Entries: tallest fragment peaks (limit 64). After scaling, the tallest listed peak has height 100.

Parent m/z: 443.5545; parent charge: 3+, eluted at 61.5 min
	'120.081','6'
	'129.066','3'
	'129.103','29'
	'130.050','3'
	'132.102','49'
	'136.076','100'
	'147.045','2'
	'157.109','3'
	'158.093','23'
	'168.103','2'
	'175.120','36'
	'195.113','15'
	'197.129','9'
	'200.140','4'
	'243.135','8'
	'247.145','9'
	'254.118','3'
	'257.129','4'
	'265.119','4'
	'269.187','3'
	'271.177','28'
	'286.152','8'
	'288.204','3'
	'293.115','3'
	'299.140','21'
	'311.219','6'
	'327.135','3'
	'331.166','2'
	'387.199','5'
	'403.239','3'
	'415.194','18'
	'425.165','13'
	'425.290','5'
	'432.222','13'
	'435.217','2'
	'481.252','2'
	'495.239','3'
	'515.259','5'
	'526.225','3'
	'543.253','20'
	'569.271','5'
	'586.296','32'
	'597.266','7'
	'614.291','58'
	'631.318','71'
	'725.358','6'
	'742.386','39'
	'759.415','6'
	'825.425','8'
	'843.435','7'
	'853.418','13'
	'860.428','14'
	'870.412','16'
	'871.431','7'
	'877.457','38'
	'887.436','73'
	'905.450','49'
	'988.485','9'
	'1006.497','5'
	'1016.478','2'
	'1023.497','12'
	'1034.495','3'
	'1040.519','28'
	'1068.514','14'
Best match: REEQAKYYEL
Chance of being right: 0.99
Monoisotopic mass: 1327.6408 Da
Error: +0.6 ppm
Intensity explained: 59%
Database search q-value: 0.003
Stretches of unproven order: R1-E2
Assignments: 132.102 = y1 | 136.076 = Imm-Y | 200.140 = AK internal | 243.135 = y2-H2O | 265.119 = YE-CO internal | 286.152 = b2 | 293.115 = YE internal | 299.140 = YY-CO internal | 327.135 = YY internal | 387.199 = a3 | 415.194 = b3 | 515.259 = a4 | 526.225 = b4-NH3 | 543.253 = b4 | 586.296 = a5 | 597.266 = b5-NH3 | 614.291 = b5 | 725.358 = b6-NH3 | 742.386 = b6 | 877.457 = a7 | 887.436 = b7-H2O | 905.450 = b7 | 1040.519 = a8 | 1068.514 = b8

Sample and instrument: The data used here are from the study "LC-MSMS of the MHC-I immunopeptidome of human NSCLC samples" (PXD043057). Sample: Homo sapiens. Experimental condition: material: lung tumor tissue; clinical group: non-small cell lung carcinoma; extract: MHC class I immunoprecipitation (W6/32), eluted peptides. Note that the peptides were measured with no protease digestion. Source instrument: orbitrap.